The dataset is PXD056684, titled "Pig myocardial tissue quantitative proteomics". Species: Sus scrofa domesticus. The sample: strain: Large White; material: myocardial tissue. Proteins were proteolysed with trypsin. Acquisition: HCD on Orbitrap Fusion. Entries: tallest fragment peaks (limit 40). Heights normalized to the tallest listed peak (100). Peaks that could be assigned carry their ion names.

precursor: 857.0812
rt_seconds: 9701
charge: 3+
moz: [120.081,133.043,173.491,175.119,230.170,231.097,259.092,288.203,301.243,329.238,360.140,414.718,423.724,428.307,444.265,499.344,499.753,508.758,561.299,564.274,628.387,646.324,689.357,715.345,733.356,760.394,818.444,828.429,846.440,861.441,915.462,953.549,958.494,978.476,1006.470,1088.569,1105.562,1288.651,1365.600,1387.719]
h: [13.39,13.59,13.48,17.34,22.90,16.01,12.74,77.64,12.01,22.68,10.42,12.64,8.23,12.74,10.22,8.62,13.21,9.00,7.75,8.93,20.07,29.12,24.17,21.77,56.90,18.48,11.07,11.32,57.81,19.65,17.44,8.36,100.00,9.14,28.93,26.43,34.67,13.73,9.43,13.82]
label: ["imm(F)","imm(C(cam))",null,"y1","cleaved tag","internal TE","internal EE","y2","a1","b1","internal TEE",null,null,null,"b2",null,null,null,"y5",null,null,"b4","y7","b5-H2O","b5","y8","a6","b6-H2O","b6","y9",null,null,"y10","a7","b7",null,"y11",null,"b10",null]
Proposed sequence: [TMT6plex]-VDSDSLC[Carbamidomethyl]TEEVFPTAGAGTDLR
Chance of being right: 99%
Mods: a TMT 6/10/11-plex tag on the N-terminus and carbamidomethylation on C7
Formula: C105[13C]4H174N27[15N]O41S
Bonds covered: 15 of 21
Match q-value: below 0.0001
Neutral mass: 2568.222 Da